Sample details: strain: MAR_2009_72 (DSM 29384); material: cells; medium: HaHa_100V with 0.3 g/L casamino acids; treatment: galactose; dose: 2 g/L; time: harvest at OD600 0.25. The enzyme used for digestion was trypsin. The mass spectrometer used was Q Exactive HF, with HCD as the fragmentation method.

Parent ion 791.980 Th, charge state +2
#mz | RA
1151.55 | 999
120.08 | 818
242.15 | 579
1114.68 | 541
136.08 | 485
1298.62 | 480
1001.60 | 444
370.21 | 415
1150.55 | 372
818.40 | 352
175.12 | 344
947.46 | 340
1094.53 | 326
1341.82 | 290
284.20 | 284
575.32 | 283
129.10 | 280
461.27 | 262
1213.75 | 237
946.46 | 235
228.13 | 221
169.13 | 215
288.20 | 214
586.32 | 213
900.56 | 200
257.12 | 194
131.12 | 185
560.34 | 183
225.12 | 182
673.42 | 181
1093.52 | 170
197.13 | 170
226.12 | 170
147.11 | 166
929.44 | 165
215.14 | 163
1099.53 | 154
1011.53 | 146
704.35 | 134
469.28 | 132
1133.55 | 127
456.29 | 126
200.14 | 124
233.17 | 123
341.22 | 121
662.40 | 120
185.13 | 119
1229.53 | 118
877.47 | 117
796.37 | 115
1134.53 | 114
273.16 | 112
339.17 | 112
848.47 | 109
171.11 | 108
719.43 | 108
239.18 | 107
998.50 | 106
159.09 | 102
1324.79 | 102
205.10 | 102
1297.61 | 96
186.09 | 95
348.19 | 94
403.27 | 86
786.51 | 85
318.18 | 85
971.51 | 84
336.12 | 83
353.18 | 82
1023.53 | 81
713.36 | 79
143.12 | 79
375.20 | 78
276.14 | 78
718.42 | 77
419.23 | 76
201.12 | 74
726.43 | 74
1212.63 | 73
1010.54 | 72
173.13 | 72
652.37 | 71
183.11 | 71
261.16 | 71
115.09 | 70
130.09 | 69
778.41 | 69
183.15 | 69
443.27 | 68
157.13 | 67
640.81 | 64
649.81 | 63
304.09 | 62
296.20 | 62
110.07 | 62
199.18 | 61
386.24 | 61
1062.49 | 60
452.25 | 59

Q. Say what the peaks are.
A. 147.11 = y1, 461.27 = y4, 560.34 = y5, 673.42 = y6, 786.51 = y7, 900.56 = y8, 1001.60 = y9, 1114.68 = y10, 1213.75 = y11, 1341.82 = y12, 242.15 = b2, 370.21 = b3, 469.28 = b4, 129.10 = y1-H2O, 130.09 = y1-NH3, 443.27 = y4-H2O, 1324.79 = y12-NH3, 662.40 = y12-H2O 2+, 726.43 = y13-H2O 2+, 225.12 = b2-NH3, 353.18 = b3-NH3, 452.25 = b4-NH3, 341.22 = QVL internal

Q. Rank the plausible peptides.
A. IQQVLTNLLVNSIK (confidence 0.99)
Further peaks fit a co-eluting peptide: LGIFGFQNEGTELR (2+), giving 171.11 = b2, 175.12 = y1, 284.20 = b3, 288.20 = y2, 575.32 = y5, 818.40 = y7, 946.46 = y8, 1093.52 = y9, 1150.55 = y10, 1297.61 = y11